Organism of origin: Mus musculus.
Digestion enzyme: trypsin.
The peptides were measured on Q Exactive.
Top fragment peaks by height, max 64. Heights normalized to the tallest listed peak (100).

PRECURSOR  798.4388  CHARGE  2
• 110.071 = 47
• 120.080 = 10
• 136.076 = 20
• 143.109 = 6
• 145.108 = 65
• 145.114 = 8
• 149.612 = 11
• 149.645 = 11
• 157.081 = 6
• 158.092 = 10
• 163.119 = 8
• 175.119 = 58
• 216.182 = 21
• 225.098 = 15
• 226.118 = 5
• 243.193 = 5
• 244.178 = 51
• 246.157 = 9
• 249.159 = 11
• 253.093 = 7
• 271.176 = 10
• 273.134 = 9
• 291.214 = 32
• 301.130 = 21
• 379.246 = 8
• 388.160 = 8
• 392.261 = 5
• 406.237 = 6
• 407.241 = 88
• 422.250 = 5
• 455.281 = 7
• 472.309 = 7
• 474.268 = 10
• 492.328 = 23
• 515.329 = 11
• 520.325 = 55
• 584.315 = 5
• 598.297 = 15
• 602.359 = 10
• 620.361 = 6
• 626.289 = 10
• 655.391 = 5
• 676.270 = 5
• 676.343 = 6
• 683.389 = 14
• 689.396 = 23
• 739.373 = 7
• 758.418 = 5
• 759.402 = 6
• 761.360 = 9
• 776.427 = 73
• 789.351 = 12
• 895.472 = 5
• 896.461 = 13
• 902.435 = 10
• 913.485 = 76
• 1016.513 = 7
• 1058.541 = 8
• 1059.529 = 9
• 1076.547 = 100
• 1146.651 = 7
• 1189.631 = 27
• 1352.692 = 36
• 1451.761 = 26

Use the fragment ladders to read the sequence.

Precursor record: m/z 798.4388 | charge 2+ | neutral mass 1594.863 Da.

y-ion ladder, read starting at the C-terminus, from H2O plus a proton (19.018):
y1 175.119: +156.101 = R
y? 515.329: +340.210 = a gap (residues unknown)
y? 602.359: +87.030 = S
y? 689.396: +87.037 = S
y? 776.427: +87.031 = S
y? 913.485: +137.058 = H
y? 1076.547: +163.062 = Y
y? 1189.631: +113.084 = L/I
y? 1352.692: +163.061 = Y
Whole peptide (MH+) minus the last y ion: 243.18 = V with the terminal +144.10

b series | from N-terminus | start H+ (1.007):
b1 244.178: +243.171 = V with the terminal +144.10
b2 407.241: +163.063 = Y
b3 520.325: +113.084 = L/I
b4 683.389: +163.064 = Y

Reading, N- to C-terminus: [iTRAQ4plex]-VYLYHSSS[340.210]R (unresolved stretches are given as masses). Read L as L or I.

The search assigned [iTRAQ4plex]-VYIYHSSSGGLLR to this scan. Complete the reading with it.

The gap of 340.210 is GGLL, calculated 340.211.
The whole peptide comes to 1594.859 Da, against 1594.863 measured.

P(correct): 99%
What each peak is: y10 (1076.547), b2 (407.241), y9 (913.485), y8 (776.427), whole tag (145.108), y1 (175.119), b3 (520.325), b1 (244.178), imm. H (110.071), y12 (1352.692), y11 (1189.631), y7 (689.396), a3 (492.328), a1 (216.182), int YH (301.130), imm. Y (136.076), b10^2 (598.297), int HS (225.098), b4 (683.389), y9-17 (896.461), y5 (515.329), y2-17 (271.176), y6 (602.359), y1-17 (158.092), y10-17 (1059.529), int YH-28 (273.134), a2 (379.246), int YHS (388.160), y10-18 (1058.541), y8-17 (759.402), y9-18 (895.472), a4 (655.391), y8-18 (758.418)